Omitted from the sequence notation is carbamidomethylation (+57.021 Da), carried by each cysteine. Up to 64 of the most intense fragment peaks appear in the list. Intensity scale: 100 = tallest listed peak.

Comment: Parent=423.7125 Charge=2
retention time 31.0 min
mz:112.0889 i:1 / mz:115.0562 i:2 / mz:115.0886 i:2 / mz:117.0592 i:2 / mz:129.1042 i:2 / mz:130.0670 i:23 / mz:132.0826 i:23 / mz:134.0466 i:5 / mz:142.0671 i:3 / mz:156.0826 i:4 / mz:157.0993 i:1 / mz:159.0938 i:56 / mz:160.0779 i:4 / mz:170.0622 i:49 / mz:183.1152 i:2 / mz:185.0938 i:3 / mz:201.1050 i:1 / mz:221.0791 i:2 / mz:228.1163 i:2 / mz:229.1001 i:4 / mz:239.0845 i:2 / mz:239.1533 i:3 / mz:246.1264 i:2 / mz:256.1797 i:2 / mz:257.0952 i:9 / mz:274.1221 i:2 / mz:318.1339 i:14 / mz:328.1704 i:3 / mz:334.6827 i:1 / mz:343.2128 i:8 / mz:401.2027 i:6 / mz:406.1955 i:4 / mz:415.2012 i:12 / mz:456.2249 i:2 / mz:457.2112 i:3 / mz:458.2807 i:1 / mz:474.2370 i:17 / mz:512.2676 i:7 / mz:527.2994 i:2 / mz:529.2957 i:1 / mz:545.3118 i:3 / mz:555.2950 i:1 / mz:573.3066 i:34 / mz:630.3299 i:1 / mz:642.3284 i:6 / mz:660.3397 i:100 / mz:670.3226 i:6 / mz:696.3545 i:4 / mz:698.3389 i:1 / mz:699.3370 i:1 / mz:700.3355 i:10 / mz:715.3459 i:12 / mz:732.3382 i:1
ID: WSVRPSD, probability 0.99
Mass error: +8.6 ppm | Explained intensity: 60% | Bond coverage: 6 of 6
Ions assigned:
mz:112.0889 i:1 ion:immonium R-NH3 / mz:115.0562 i:2 ion:? / mz:115.0886 i:2 ion:? / mz:117.0592 i:2 ion:? / mz:129.1042 i:2 ion:? / mz:130.0670 i:23 ion:? / mz:132.0826 i:23 ion:? / mz:134.0466 i:5 ion:y1 / mz:142.0671 i:3 ion:? / mz:156.0826 i:4 ion:? / mz:157.0993 i:1 ion:internal PS-CO / mz:159.0938 i:56 ion:immonium W / mz:160.0779 i:4 ion:? / mz:170.0622 i:49 ion:? / mz:183.1152 i:2 ion:? / mz:185.0938 i:3 ion:internal PS / mz:201.1050 i:1 ion:? / mz:221.0791 i:2 ion:y2 / mz:228.1163 i:2 ion:? / mz:229.1001 i:4 ion:? / mz:239.0845 i:2 ion:? / mz:239.1533 i:3 ion:? / mz:246.1264 i:2 ion:a2 / mz:256.1797 i:2 ion:internal VR / mz:257.0952 i:9 ion:? / mz:274.1221 i:2 ion:b2 / mz:318.1339 i:14 ion:y3 / mz:328.1704 i:3 ion:? / mz:334.6827 i:1 ion:? / mz:343.2128 i:8 ion:internal SVR / mz:401.2027 i:6 ion:? / mz:406.1955 i:4 ion:? / mz:415.2012 i:12 ion:precursor-NH3^2+ / mz:456.2249 i:2 ion:y4-H2O / mz:457.2112 i:3 ion:y4-NH3 / mz:458.2807 i:1 ion:? / mz:474.2370 i:17 ion:y4 / mz:512.2676 i:7 ion:b4-NH3 / mz:527.2994 i:2 ion:? / mz:529.2957 i:1 ion:b4 / mz:545.3118 i:3 ion:? / mz:555.2950 i:1 ion:y5-H2O / mz:573.3066 i:34 ion:y5 / mz:630.3299 i:1 ion:? / mz:642.3284 i:6 ion:y6-H2O / mz:660.3397 i:100 ion:y6 / mz:670.3226 i:6 ion:? / mz:696.3545 i:4 ion:b6-NH3 / mz:698.3389 i:1 ion:? / mz:699.3370 i:1 ion:? / mz:700.3355 i:10 ion:? / mz:715.3459 i:12 ion:? / mz:732.3382 i:1 ion:?

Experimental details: The sample comes from Homo sapiens. Peptide fragmentation: HCD.